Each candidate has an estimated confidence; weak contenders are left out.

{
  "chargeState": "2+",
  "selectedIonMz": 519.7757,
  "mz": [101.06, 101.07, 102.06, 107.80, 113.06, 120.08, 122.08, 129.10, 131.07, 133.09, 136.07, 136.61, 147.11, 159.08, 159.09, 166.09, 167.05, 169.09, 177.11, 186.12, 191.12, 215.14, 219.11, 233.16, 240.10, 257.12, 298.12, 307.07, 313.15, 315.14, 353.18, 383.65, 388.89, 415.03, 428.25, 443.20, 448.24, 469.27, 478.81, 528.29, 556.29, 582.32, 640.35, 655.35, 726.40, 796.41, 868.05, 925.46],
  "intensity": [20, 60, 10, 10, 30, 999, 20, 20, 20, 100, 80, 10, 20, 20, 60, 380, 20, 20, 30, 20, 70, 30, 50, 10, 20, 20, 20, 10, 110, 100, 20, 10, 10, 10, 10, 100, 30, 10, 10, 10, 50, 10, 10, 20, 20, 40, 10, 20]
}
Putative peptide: WQQIVAFF
Chance of being right: 0.99
Modifications: none
Elemental formula: C53H71N11O11
Precursor mass error: +3.3 ppm
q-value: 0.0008
Neutral mass: 1037.537 Da
Termini: one end was not made by the enzyme
Marked peaks: imm Q = 101.07 | imm F = 120.08 | imm W = 159.09 | y1 = 166.09 | AF-CO internal = 191.12 | AF internal = 219.11 | QQ internal = 257.12 | b2-NH3 = 298.12 | y2 = 313.15 | b2 = 315.14 | b3 = 443.20 | QQIV internal = 469.27 | a4 = 528.29 | b4 = 556.29 | b5 = 655.35

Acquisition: Sample organism: Mus musculus. Experimental condition: material: brain. The digesting enzyme was trypsin. Mass spectrometer used: Q Exactive.